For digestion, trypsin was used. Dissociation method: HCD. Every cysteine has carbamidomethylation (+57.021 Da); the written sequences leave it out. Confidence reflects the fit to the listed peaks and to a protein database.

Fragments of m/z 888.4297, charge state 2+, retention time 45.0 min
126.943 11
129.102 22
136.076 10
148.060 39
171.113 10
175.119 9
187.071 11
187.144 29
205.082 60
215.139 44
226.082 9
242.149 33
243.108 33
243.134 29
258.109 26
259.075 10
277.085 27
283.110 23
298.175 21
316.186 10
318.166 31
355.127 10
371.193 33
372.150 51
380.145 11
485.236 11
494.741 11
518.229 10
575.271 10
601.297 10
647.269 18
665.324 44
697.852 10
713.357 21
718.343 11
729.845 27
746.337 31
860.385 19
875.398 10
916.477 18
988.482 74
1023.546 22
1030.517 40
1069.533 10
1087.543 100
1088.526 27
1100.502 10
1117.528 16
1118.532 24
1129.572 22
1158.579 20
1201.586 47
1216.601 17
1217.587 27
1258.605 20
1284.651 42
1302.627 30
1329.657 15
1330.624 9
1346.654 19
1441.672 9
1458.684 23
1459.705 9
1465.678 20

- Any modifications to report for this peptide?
  Yes, it carries oxidation on M5.

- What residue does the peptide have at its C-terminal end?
  Glutamate (E).

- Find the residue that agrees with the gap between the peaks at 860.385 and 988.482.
  Taking the difference yields 128.097, in agreement with lysine (K), residue mass 128.095.

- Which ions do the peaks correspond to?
  148.06  y1
171.11  internal LG
187.07  y2-H2O
205.08  y2
215.14  internal IE-CO
242.15  b3
243.11  internal NQ
243.13  internal IE
258.11  internal QE
259.08  internal EM(ox)-H2O
277.09  internal EM(ox)
318.17  y3
371.19  b4
372.15  internal NQE
485.24  internal NQEL
494.74  b9++
518.23  b5
575.27  y5
601.30  b11++
647.27  b6
665.32  b12++
718.34  a7
729.85  b13++
746.34  b7
860.39  b8
916.48  y8
988.48  b9
1023.55  b10-CH4SO
1030.52  y9
1069.53  b10-H2O
1087.54  b10
1129.57  y10
1201.59  b11
1258.61  y11
1329.66  b12
1441.67  b13-NH3
1458.68  b13

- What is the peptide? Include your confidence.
  GAIEM(ox)EVNKVNQELGE
Match confidence: high

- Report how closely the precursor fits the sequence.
  By calculation the m/z is 888.4276, which means an error of +2.3 ppm.

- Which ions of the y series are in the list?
  y1, y2, y3, y5, y8, y9, y10 and y11.

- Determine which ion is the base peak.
  At m/z 1087.543: b10, corresponding to the first 10 residues (GAIEMEVNKV), charge 1+.

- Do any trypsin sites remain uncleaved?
  1 missed, following K9.